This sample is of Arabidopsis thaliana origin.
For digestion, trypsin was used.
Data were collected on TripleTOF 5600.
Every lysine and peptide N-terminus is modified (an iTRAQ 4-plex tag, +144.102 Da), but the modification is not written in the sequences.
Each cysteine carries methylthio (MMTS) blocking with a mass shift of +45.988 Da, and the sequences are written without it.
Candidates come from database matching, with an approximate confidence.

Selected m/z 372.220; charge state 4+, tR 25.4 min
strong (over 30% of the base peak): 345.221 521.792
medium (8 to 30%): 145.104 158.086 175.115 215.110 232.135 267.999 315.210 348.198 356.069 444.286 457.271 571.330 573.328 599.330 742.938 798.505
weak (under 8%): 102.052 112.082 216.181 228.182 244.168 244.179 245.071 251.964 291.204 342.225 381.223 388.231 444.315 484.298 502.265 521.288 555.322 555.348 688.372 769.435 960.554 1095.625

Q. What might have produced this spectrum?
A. VAPNKDEVLGR, very strong

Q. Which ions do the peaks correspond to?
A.
m/z 215.110: y2-NH3
m/z 216.181: a1
m/z 244.179: b1
m/z 315.210: b2
m/z 345.221: y3
m/z 388.231: int KD
m/z 444.286: y4
m/z 457.271: b6++
m/z 484.298: int PNK
m/z 521.792: b7++
m/z 555.322: y5-H2O
m/z 571.330: b8++
m/z 573.328: y5
m/z 688.372: y6
m/z 798.505: b5
m/z 960.554: y7

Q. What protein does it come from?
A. FT-interacting protein 3 (FTIP3, Q9M2R0), residues 273 to 283 (not unique: other genes encoding it, 2).

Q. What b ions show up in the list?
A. b1, b2, b5, b6, b7 and b8.

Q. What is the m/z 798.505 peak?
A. The ion b5 gives the peak at m/z 798.505; it corresponds to the first 5 residues (VAPNK), charge 1+.

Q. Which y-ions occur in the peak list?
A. y3, y4, y5, y6 and y7.